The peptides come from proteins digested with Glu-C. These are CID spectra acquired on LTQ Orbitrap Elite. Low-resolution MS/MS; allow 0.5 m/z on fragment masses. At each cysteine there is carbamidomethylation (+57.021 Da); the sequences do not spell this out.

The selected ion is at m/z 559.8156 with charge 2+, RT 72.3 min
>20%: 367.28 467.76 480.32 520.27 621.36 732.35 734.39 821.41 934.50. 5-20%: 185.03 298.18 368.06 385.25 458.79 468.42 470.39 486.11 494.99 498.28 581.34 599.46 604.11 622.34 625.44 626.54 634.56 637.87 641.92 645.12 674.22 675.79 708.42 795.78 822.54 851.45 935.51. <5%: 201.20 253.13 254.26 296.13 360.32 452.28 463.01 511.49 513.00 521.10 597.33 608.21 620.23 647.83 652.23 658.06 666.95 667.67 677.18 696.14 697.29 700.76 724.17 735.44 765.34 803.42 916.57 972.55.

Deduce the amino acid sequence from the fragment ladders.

Precursor (2+) at m/z 559.8156: neutral mass 1117.617 Da.

The y-ion series, read from the C-terminus, with a start of 19.018 (water plus a proton):
y? 360.32: +341.30 = residues left unassigned
y? 520.27: +159.95 = C(+57.02)
y? 621.36: +101.09 = T
y? 734.39: +113.03 = L/I
y? 821.41: +87.02 = S
y? 934.50: +113.09 = L/I
Delta (MH+ - last y): 184.12 = possibly A + L/I, or P + S (order not shown)

b ladder from the N-terminus, baseline proton = 1.007:
b2 185.03: +184.02 = possibly A + L/I, or P + S (order not shown)
b3 298.18: +113.15 = L/I
b4 385.25: +87.07 = S
b5 498.28: +113.03 = L/I
b6 599.46: +101.18 = T
b? 972.55: +373.09 = residues left unassigned
Going from the last b ion to the whole peptide (MH+ minus water): 128.06 = K/Q

Given the precursor mass, the b ion at 972.55 and the y ion at 360.32 break bonds that are 213.24 apart: possibly G + R, or N + V (order not shown)

Partial sequence: [184.02]LSLTC[213.24](K/Q). Read L as L or I.

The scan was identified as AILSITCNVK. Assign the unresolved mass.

AI weighs 184.121, for the gap of 184.02.
NV weighs 213.111, for the gap of 213.24.
Total: 1117.617 Da calculated, 1117.617 Da from the precursor.

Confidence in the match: 99%
Peaks accounted for:
ion	m/z
y3	360.32
y4	520.27
y5	621.36
y6	734.39
y7	821.41
y8	934.50
y8^2+	467.76
b2	185.03
b3	298.18
b4	385.25
b5	498.28
b6	599.46
b9	972.55
y7-H2O	803.42
y8-H2O	916.57
y8-H2O^2+	458.79
b4-H2O	367.28
b5-H2O	480.32
b6-H2O	581.34
y4 iso1	521.10
y5 iso1	622.34
y6 iso1	735.44
y7 iso1	822.54
y8 iso1	935.51